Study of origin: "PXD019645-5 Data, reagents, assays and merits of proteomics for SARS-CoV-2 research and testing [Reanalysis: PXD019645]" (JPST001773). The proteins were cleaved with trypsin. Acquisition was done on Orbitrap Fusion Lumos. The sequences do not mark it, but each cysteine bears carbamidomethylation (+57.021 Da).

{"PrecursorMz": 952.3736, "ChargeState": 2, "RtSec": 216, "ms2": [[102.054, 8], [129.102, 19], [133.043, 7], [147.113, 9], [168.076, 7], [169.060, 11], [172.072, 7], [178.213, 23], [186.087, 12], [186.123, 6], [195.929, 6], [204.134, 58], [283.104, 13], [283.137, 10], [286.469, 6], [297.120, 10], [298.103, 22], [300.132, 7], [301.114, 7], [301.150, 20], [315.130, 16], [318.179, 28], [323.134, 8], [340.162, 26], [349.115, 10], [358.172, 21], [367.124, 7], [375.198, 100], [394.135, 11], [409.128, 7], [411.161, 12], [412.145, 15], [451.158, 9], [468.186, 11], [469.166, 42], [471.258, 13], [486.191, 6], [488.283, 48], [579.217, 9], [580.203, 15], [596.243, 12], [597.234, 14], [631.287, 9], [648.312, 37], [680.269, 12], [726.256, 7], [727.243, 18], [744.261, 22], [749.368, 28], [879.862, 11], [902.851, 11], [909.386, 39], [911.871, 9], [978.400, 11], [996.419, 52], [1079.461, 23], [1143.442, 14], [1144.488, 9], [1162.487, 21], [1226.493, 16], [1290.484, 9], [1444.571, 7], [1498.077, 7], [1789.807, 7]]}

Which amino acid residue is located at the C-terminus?
The residue is lysine (K).

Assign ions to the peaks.
* 102.054 = imm. E
* 129.102 = y1-H2O+
* 133.043 = imm. C(cam)
* 147.113 = y1+
* 168.076 = b2-H2O+
* 169.060 = b2-NH3+
* 172.072 = internal NG
* 186.087 = b2+
* 186.123 = y2-H2O+
* 204.134 = y2+
* 283.104 = internal GEN-H2O
* 297.120 = b3-H2O+
* 298.103 = b3-NH3+
* 300.132 = internal NGQ
* 301.114 = internal GEN
* 301.150 = y3-NH3+
* 315.130 = b3+
* 318.179 = y3+
* 349.115 = internal SCT
* 358.172 = y4-NH3+
* 375.198 = y4+
* 411.161 = b4-H2O+
* 412.145 = b4-NH3+
* 468.186 = b5-H2O+
* 469.166 = b5-NH3+
* 471.258 = y5-NH3+
* 486.191 = b5+
* 488.283 = y5+
* 596.243 = b6-H2O+
* 597.234 = b6-NH3+
* 631.287 = y6-NH3+
* 648.312 = y6+
* 744.261 = b7-NH3+
* 749.368 = y7+
* 909.386 = y8+
* 978.400 = y9-H2O+
* 996.419 = y9+
* 1079.461 = y10-CH4SO+
* 1143.442 = y10+
* 1226.493 = y11-CH4SO+
* 1290.484 = y11+

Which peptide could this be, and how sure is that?
QGENGQM(+15.99)M(+15.99)SCTCLGNGK
Confidence in the match: 0.99
Alternatives: -

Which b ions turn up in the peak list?
b2, b3 and b5.

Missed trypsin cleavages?
Missed sites: 0.

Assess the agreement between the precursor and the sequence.
m/z calculated: 952.3737. Resulting error: -0.1 ppm.